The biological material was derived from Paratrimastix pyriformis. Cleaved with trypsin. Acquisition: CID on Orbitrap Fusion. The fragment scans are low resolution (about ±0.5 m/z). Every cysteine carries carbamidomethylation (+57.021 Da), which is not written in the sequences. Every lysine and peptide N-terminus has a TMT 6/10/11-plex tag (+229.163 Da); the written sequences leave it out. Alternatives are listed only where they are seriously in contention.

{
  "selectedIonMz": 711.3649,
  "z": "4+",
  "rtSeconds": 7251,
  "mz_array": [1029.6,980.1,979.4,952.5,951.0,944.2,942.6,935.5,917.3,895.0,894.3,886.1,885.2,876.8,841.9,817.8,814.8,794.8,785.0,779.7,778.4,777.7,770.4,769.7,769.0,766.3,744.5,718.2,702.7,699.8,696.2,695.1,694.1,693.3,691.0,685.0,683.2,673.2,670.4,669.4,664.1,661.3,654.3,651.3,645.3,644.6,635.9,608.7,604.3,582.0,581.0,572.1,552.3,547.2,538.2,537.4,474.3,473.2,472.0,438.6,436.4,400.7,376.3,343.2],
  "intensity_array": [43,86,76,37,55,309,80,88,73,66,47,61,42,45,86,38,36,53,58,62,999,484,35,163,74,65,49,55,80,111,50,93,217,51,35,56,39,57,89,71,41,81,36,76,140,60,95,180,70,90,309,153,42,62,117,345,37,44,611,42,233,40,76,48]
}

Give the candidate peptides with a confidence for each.
IPAASMAAMSQPAPWEQQGGGGNK
Estimated probability: 0.99
Alternatives: none close

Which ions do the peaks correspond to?
- 777.7: b14^2 or y13^2
- 537.4: b9^2
- 581.0: b10^2
- 436.4: b7^2
- 694.1: y11^2
- 645.3: y10^2
- 841.9: y14^2
- 661.3: y5
- 376.3: y1
- 651.3: b5-18
- 669.4: b5
- 604.3: y4
- 547.2: y3
- 951.0: y16^2
- 343.2: b1

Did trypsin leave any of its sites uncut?
None present.

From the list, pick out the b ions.
b1, b5, b7, b9 and b10.